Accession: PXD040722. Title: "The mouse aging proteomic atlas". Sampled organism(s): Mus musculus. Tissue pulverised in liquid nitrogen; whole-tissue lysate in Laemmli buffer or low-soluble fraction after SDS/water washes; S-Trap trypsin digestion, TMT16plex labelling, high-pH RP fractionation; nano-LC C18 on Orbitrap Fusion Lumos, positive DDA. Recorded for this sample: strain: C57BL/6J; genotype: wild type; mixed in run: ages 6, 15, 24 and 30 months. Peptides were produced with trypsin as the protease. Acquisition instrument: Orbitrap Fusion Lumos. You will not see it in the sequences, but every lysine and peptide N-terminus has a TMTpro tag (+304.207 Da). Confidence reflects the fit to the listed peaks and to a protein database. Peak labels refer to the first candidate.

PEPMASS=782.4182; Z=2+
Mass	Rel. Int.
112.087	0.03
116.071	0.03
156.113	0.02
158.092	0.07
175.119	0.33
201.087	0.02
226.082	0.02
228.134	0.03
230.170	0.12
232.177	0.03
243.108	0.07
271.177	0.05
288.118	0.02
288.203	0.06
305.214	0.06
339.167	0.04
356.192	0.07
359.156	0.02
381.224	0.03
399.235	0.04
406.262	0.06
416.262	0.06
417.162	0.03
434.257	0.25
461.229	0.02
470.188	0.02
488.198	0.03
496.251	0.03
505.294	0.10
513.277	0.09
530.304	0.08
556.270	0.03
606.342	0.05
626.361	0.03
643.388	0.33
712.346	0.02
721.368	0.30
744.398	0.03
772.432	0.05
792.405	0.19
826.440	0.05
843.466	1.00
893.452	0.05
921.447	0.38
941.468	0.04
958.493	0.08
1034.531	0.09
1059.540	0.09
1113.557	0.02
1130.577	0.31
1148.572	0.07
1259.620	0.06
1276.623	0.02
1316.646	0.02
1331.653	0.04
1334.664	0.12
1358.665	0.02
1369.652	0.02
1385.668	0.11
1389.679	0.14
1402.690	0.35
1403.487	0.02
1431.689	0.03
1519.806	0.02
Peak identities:
m/z 175.12: y1 +R
m/z 288.20: y2 +L
m/z 416.26: y3 +Q
m/z 530.30: y4 +N
m/z 643.39: y5 +L
m/z 772.43: y6 +E
m/z 843.47: y7 +A
m/z 958.49: y8 +D
m/z 1059.54: y9 +T
m/z 1130.58: y10 +A
m/z 434.26: b1 +E
m/z 505.29: b2 +A
m/z 606.34: b3 +T
m/z 721.37: b4 +D
m/z 792.41: b5 +A
m/z 921.45: b6 +E
m/z 1034.53: b7 +L
m/z 1148.57: b8 +N
m/z 1276.62: b9 +Q
m/z 158.09: y1-NH3
m/z 271.18: y2-NH3
m/z 399.24: y3-NH3
m/z 513.28: y4-NH3
m/z 626.36: y5-NH3
m/z 826.44: y7-NH3
m/z 941.47: y8-NH3
m/z 1113.56: y10-NH3
m/z 406.26: a1
m/z 893.45: a6
m/z 201.09: int(AE)
m/z 228.13: int(LN)
m/z 243.11: int(NQ)
m/z 288.12: int(ATD)
m/z 356.19: int(LNQ)
m/z 359.16: int(ATDA)
m/z 417.16: int(TDAE)
m/z 112.09: immonium R-NH3
m/z 305.21: whole tag
Sequence: EATDAELNQLR
Conf.: 0.99
Lower-ranked matches: none
Calculated monoisotopic mass: 1562.8225 Da
Mass error: -0.4 ppm
Intensity explained: 77%
Bonds covered: 10 of 10
Species: Mus musculus
Observed mass: 1562.822 Da
Stretches of unproven order: none